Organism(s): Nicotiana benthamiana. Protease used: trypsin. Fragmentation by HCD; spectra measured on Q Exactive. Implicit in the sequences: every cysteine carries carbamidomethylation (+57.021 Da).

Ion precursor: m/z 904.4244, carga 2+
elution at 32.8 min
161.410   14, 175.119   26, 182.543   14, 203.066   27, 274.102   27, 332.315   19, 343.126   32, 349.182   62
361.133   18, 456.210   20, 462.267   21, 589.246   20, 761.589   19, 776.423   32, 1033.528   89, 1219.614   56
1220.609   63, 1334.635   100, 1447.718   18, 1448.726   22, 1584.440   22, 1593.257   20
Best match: SDASLDWEQSNLISSR 99%
Formula: C75H118N22O30 | Precursor mass error: -2.3 ppm | Share of listed intensity explained: 85% | Backbone bonds with an ion: 10 of 15 | Measured neutral mass: 1806.834 Da | Residues whose order the peaks leave open: S1-D2, E8-Q9, S10-L12
Peak identities:
| m/z | ion |
|---|---|
| 175.119 | y1 |
| 349.182 | y3 |
| 462.267 | y4 |
| 776.423 | y7 |
| 1033.528 | y9 |
| 1219.614 | y10 |
| 1334.635 | y11 |
| 1447.718 | y12 |
| 203.066 | b2 |
| 274.102 | b3 |
| 361.133 | b4 |
| 589.246 | b6 |
| 343.126 | b4-H2O |
| 456.210 | b5-H2O |
| 1220.609 | y10 isotope |
| 1448.726 | y12 isotope |